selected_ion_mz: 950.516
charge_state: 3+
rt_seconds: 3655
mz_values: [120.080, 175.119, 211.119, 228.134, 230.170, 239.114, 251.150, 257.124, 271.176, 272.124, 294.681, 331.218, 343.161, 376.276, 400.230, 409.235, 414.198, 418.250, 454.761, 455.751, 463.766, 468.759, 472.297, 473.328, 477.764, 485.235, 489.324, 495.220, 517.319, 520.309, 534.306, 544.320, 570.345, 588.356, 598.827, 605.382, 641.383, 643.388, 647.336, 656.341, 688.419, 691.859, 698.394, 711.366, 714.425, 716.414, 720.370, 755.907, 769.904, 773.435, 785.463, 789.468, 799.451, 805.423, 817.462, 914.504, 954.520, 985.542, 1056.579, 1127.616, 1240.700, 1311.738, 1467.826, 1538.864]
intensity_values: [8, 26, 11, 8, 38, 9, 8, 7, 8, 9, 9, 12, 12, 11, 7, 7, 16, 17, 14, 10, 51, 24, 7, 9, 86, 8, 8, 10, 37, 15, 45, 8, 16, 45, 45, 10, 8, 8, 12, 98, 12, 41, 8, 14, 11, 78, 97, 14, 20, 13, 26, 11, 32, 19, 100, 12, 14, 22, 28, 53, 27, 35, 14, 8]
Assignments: {"175.119": "y1", "544.320": "y4", "643.388": "y5", "714.425": "y6", "785.463": "y7", "914.504": "y8", "985.542": "y9", "1056.579": "y10", "1127.616": "y11", "1240.700": "y12", "1311.738": "y13", "1467.826": "y15", "1538.864": "y16", "331.218": "b1", "418.250": "b2", "517.319": "b3", "588.356": "b4", "716.414": "b5", "817.462": "b6", "954.520": "b7", "477.764": "b7++", "534.306": "b8++", "598.827": "b9++", "656.341": "b10++", "691.859": "b11++", "720.370": "b12++", "769.904": "b13++", "805.423": "b14++", "271.176": "y2-NH3", "570.345": "b4-H2O", "799.451": "b6-H2O", "468.759": "b7-H2O++", "647.336": "b10-H2O++", "711.366": "b12-H2O++", "489.324": "a3", "688.419": "a5", "789.468": "a6", "211.119": "int TH-CO", "228.134": "int VQ", "239.114": "int TH", "251.150": "int HL", "257.124": "int QQ", "272.124": "int AAE", "343.161": "int DAGV", "495.220": "int HLED", "230.170": "cleaved tag"}
Top hit: [+229.1629]-TSVAQTHLEDAGVAIAAAEAAVQQLR (confidence 99%)
Molecular formula: C119[13C]4H206N35[15N]O41 | Share of listed intensity explained: 85% | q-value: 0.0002 | Protein's organism: Rattus norvegicus

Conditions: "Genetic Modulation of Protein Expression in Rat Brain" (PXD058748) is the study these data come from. The specimen is from Rattus norvegicus. The sample: material: whole brain. The enzyme used for digestion was trypsin. Run on Orbitrap Fusion, fragmented with HCD.